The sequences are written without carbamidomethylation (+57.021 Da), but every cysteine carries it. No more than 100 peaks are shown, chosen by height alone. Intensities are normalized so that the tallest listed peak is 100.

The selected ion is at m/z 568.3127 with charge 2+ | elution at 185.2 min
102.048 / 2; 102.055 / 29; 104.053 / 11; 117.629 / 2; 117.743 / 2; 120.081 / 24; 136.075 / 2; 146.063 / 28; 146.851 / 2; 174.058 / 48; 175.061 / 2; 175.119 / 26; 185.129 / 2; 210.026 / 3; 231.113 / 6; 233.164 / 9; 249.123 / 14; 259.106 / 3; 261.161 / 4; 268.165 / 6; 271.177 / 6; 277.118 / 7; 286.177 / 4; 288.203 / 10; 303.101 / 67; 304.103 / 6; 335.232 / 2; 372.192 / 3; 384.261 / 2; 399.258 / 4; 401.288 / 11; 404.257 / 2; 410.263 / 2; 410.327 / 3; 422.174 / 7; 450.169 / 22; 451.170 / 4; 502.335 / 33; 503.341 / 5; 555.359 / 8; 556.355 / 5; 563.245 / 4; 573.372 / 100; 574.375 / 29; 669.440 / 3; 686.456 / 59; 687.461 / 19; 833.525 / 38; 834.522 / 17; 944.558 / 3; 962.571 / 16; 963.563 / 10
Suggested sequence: (+42.01)-MEFIATLIR
Conf.: confident
Mods: acetylation on the N-terminus; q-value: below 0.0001; Precursor neutral mass: 1134.611 Da; Residues whose order the peaks leave open: none
Peak annotations: 175.119 (y1), 288.203 (y2), 401.288 (y3), 502.335 (y4), 573.372 (y5), 686.456 (y6), 833.525 (y7), 962.571 (y8), 174.058 (b1), 303.101 (b2), 450.169 (b3), 271.177 (y2-NH3), 384.261 (y3-NH3), 555.359 (y5-H2O), 944.558 (y8-H2O), 146.063 (a1), 422.174 (a3), 185.129 (internal IA), 233.164 (internal FI-CO), 249.123 (internal EF-CO), 259.106 (internal EF-H2O), 261.161 (internal FI), 268.165 (internal IAT-H2O), 277.118 (internal EF), 286.177 (internal IAT), 399.258 (internal IATL), 102.055 (Imm-E), 104.053 (Imm-M), 120.081 (Imm-F), 175.061 (b1 isotope), 304.103 (b2 isotope), 451.170 (b3 isotope), 503.341 (y4 isotope), 574.375 (y5 isotope), 687.461 (y6 isotope), 834.522 (y7 isotope)

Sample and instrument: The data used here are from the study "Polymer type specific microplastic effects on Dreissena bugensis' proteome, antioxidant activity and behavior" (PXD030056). This one is from Dreissena rostriformis bugensis. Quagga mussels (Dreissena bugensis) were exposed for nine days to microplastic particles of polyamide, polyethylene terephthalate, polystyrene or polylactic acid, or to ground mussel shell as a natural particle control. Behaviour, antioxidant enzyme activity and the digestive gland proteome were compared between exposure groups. Sample details: material: digestive gland. Proteolytic enzyme: trypsin. Note that the instrument was Q Exactive HF-X.